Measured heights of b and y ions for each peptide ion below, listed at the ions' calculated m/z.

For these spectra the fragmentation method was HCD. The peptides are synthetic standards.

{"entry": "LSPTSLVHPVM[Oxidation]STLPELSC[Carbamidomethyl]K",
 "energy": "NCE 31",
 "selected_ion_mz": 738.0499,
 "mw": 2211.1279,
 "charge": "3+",
 "peakList": [[147.1128,0.080,"y1"],[201.1234,0.280,"b2"],[307.1435,0.140,"y2"],[367.1811,0.250,"y6(2+)"],[394.1755,0.180,"y3"],[399.2238,0.080,"b4"],[507.2596,0.180,"y4"],[689.3412,0.250,"y12(2+)"],[733.3549,1.000,"y6"],[757.8707,0.230,"y13(2+)"],[807.4049,0.070,"y14(2+)"],[846.4390,0.120,"y7"],[863.9470,0.080,"y15(2+)"],[907.4630,0.650,"y16(2+)"],[947.4866,0.090,"y8"],[957.9868,0.450,"y17(2+)"],[1006.5132,0.330,"y18(2+)"],[1034.5187,0.140,"y9"],[1050.0292,0.050,"y19(2+)"],[1181.5541,0.140,"y10"],[1280.6224,0.090,"y11"],[1377.6753,0.290,"y12"],[1514.7341,0.030,"y13"]]}

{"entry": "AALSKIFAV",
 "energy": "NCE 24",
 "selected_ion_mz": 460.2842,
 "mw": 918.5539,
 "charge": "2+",
 "peakList": [[118.0863,0.240,"y1"],[143.0815,0.500,"b2"],[189.1234,0.240,"y2"],[256.1656,0.160,"b3"],[336.1918,0.050,"y3"],[343.1976,0.050,"b4"],[389.2471,0.500,"y7(2+)"],[424.7657,0.050,"y8(2+)"],[577.3708,0.190,"y5"],[584.3766,0.080,"b6"],[664.4028,1.000,"y6"],[731.4450,0.220,"b7"],[777.4869,0.980,"y7"],[802.4822,0.280,"b8"],[848.5240,0.100,"y8"]]}

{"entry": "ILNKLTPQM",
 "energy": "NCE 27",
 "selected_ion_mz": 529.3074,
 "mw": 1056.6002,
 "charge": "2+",
 "peakList": [[150.0583,0.330,"y1"],[227.1754,0.430,"b2"],[278.1169,0.070,"y2"],[341.2183,0.050,"b3"],[375.1697,0.760,"y3"],[390.7525,0.040,"b7(2+)"],[469.3133,0.060,"b4"],[476.2173,0.160,"y4"],[582.3973,0.100,"b5"],[683.4450,0.650,"b6"],[717.3964,0.100,"y6"],[780.4978,0.080,"b7"],[831.4393,1.000,"y7"],[908.5564,0.200,"b8"],[944.5234,0.400,"y8"]]}

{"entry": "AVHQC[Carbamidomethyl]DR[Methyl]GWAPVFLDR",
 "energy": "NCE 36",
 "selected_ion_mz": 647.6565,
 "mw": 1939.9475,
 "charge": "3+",
 "peakList": [[171.1128,0.160,"b2"],[175.1190,0.500,"y1"],[308.1717,0.180,"b3"],[325.1870,0.030,"y5(2+)"],[373.7134,0.080,"y6(2+)"],[403.2299,0.030,"y3"],[436.2303,0.020,"b4"],[550.2984,0.220,"y4"],[562.7563,0.030,"b9(2+)"],[598.2749,0.070,"b10(2+)"],[615.8408,0.270,"y10(2+)"],[649.3668,0.090,"y5"],[673.3542,0.030,"y11(2+)"],[746.4196,0.440,"y6"],[753.3695,0.510,"y12(2+)"],[817.3988,1.000,"y13(2+)"],[885.9283,0.470,"y14(2+)"],[1003.5359,0.060,"y8"],[1060.5575,0.120,"y9"]]}

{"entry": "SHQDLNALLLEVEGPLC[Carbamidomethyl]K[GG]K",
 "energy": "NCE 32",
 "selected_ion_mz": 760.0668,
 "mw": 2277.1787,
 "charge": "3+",
 "peakList": [[147.1128,0.100,"y1"],[225.0982,0.200,"b2"],[291.1375,0.010,"b5(2+)"],[348.1590,0.040,"b6(2+)"],[353.1568,0.070,"b3"],[380.2127,0.160,"y5(2+)"],[383.6776,0.240,"b7(2+)"],[389.2507,0.360,"y2"],[408.7234,0.070,"y6(2+)"],[440.2196,0.340,"b8(2+)"],[468.1837,0.080,"b4"],[473.2448,0.030,"y7(2+)"],[496.7616,0.380,"b9(2+)"],[522.7789,0.030,"y8(2+)"],[549.2814,0.440,"y3"],[553.3036,0.150,"b10(2+)"],[581.2678,0.090,"b5"],[617.8250,0.100,"b11(2+)"],[643.8423,0.010,"y10(2+)"],[662.3654,0.070,"y4"],[695.3107,0.160,"b6"],[759.4182,0.540,"y5"],[760.3912,0.460,"b14(2+)"],[766.3478,0.820,"b7"],[816.4396,0.910,"y6"],[879.4319,1.000,"b8"],[945.4822,0.430,"y7"],[992.5160,0.800,"b9"],[1044.5507,0.280,"y8"],[1105.6000,0.130,"b10"],[1173.5933,0.230,"y9"],[1234.6426,0.170,"b11"],[1286.6772,0.140,"y10"],[1399.7614,0.050,"y11"]]}

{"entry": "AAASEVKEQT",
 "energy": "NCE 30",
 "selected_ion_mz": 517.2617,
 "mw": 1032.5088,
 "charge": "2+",
 "peakList": [[120.0655,0.330,"y1"],[143.0815,1.000,"b2"],[214.1186,0.400,"b3"],[248.1241,0.040,"y2"],[301.1506,0.090,"b4"],[377.1667,0.030,"y3"],[393.7032,0.020,"b8(2+)"],[410.7060,0.080,"y7(2+)"],[430.1932,0.060,"b5"],[446.2245,0.040,"y8(2+)"],[505.2617,0.370,"y4"],[529.2617,0.030,"b6"],[604.3301,0.450,"y5"],[733.3727,0.310,"y6"],[786.3992,0.080,"b8"],[820.4047,0.610,"y7"],[891.4418,0.460,"y8"],[914.4578,0.090,"b9"],[962.4789,0.030,"y9"]]}

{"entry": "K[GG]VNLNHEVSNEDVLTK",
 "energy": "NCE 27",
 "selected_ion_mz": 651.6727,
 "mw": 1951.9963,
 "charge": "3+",
 "peakList": [[147.1128,0.110,"y1"],[248.1605,0.250,"y2"],[342.2136,0.160,"b2"],[361.2445,0.090,"y3"],[410.7249,0.210,"b6(2+)"],[456.2565,0.050,"b3"],[460.3130,0.140,"y4"],[475.2462,0.520,"b7(2+)"],[524.7803,0.240,"b8(2+)"],[568.2964,0.060,"b9(2+)"],[569.3406,0.050,"b4"],[575.3399,0.070,"y5"],[625.3178,0.030,"b10(2+)"],[635.8173,0.160,"y11(2+)"],[683.3835,0.110,"b5"],[689.8391,0.030,"b11(2+)"],[692.8388,0.150,"y12(2+)"],[704.3825,0.060,"y6"],[747.3526,0.270,"b12(2+)"],[749.3808,0.110,"y13(2+)"],[796.8868,0.170,"b13(2+)"],[806.4023,1.000,"y14(2+)"],[818.4254,0.110,"y7"],[820.4424,0.040,"b6"],[853.4288,0.070,"b14(2+)"],[855.9365,0.260,"y15(2+)"],[905.4575,0.570,"y8"],[949.4850,0.030,"b7"],[1004.5259,0.440,"y9"],[1048.5535,0.030,"b8"],[1133.5685,0.160,"y10"]]}

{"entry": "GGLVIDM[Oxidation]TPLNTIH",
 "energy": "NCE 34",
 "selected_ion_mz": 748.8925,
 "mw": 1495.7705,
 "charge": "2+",
 "peakList": [[156.0768,0.350,"y1"],[228.1343,1.000,"b3"],[269.1608,0.080,"y2"],[327.2027,0.390,"b4"],[370.2085,0.090,"y3"],[440.2867,0.030,"b5"],[484.2514,0.130,"y4"],[597.3355,0.030,"y5"],[694.3882,0.390,"y6"],[795.4359,0.110,"y7"],[803.3968,0.020,"b8"],[942.4713,0.060,"y8"],[1057.4983,0.160,"y9"],[1170.5823,0.130,"y10"],[1269.6508,0.010,"y11"]]}